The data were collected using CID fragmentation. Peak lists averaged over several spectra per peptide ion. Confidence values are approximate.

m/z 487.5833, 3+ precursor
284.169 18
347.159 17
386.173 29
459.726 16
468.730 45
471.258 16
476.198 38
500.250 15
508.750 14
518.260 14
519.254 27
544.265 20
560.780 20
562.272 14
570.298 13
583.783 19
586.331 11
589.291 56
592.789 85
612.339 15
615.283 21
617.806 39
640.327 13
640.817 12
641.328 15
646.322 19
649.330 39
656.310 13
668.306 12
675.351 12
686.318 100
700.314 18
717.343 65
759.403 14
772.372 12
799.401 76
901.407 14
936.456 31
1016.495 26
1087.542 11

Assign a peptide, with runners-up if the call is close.
YIFTHIAAMEHK (very high, 99%)

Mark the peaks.
* 284.169 = y2+
* 386.173 = int(FTH)
* 459.726 = y8-H2O++
* 468.730 = y8++
* 519.254 = y9++
* 583.783 = y10-H2O++
* 592.789 = y10++
* 615.283 = y5+
* 640.327 = y11-H2O++
* 640.817 = y11-NH3++
* 641.328 = y11-NH3++ 13C
* 649.330 = y11++
* 668.306 = y6-H2O+
* 686.318 = y6+
* 799.401 = y7+
* 936.456 = y8+

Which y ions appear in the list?
y2, y5, y6, y7, y8, y9, y10 and y11.